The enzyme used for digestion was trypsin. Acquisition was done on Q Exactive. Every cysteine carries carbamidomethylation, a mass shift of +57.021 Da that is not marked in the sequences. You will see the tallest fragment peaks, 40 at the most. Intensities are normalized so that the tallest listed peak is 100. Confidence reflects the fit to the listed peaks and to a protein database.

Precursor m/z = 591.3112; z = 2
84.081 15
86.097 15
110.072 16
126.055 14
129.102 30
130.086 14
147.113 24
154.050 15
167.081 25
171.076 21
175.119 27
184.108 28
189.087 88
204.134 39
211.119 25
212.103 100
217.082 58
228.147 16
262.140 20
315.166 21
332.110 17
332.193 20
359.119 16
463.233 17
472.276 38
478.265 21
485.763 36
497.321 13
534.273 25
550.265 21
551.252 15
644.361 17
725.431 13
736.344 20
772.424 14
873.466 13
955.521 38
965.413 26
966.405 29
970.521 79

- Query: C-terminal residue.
  Lysine, written K.

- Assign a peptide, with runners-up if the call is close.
  #1 PNPTQATPIDK, probability 99%

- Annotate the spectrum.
  212.103  b2+
970.521  y9+
472.276  y4+
485.763  y9++
129.102  y1-H2O+
184.108  a2+
534.273  y10-NH3++
147.113  y1+
262.140  y2+
644.361  y6+
86.097  immonium L/I
84.081  immonium K-NH3
772.424  y7+
130.086  y1-NH3+
873.466  y8+

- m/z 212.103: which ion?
  The m/z 212.103 peak is b2+, meaning the first 2 residues (PN), charge 1+.

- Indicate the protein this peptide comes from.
  Uptake hydrogenase small subunit (hupA_2, A0A9W6GTK1, Methylocystis echinoides), residues 171 to 181; the same sequence is also encoded elsewhere (other genes: 2).

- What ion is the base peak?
  The signal at m/z 212.103 corresponds to b2+, namely the first 2 residues (PN), charge 1+.